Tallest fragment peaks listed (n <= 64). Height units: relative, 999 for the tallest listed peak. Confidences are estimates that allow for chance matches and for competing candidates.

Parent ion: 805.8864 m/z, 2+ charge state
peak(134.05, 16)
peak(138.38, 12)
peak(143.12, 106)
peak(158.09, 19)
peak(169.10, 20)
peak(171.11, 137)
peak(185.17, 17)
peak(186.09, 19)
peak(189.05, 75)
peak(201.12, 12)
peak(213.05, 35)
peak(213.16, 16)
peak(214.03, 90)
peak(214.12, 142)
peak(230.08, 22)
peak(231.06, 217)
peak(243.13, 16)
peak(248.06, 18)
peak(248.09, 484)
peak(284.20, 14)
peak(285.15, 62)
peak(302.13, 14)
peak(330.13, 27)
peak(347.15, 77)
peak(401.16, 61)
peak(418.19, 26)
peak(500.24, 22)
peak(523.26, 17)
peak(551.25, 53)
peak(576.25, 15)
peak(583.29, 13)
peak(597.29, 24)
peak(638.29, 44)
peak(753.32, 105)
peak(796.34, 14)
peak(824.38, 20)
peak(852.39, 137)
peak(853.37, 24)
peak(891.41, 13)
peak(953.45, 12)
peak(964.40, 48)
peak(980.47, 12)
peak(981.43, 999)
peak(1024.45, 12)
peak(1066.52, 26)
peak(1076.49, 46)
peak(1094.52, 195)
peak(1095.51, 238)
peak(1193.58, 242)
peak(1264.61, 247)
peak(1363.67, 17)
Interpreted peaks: 134.05 -> y1, 143.12 -> internal AV-CO, 158.09 -> a2, 171.11 -> internal AV, 185.17 -> internal IV-CO, 186.09 -> b2, 213.16 -> internal IV, 214.12 -> internal VN, 230.08 -> y2-H2O, 231.06 -> y2-NH3, 243.13 -> internal EI, 248.09 -> y2, 284.20 -> internal IVA, 285.15 -> b3, 302.13 -> internal SDV, 330.13 -> y3-NH3, 347.15 -> y3, 401.16 -> y4-NH3, 418.19 -> y4, 500.24 -> y5-NH3, 523.26 -> a5, 551.25 -> b5, 597.29 -> b11++, 638.29 -> b6, 753.32 -> b7, 852.39 -> b8, 964.40 -> b9-NH3, 981.43 -> b9, 1066.52 -> a10, 1076.49 -> b10-H2O, 1094.52 -> b10, 1095.51 -> b10 isotope, 1193.58 -> b11, 1264.61 -> b12, 1363.67 -> b13
Rank 1: NAVEHSDVEIVAVND, probability 99%
Modified residues: none
Chemical formula: C67H107N19O27
Calculated monoisotopic mass: 1609.7584 Da
Intensity explained: 91%
Backbone bonds with an ion: 12 of 14
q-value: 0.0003
From protein: Glyceraldehyde-3-phosphate dehydrogenase (BJF96_g223, A0A2J8EG89)
Location: 21-35
Measured neutral mass: 1609.758 Da
Specificity: one end was not made by the enzyme
Residues the ladder does not order: N1-A2, E4-H5

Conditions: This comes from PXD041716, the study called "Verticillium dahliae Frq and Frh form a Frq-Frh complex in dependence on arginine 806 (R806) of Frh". Source species: Verticillium dahliae JR2. Sample details: strain: JR2; material: mycelium; medium: simulated xylem medium; time: 2 days; extract: GFP pull-down eluate. Peptides were generated by digestion with trypsin. Which instrument? Q Exactive HF. The peak lists were processed by MaxQuant, which moves fragments of known charge to their 1+ m/z.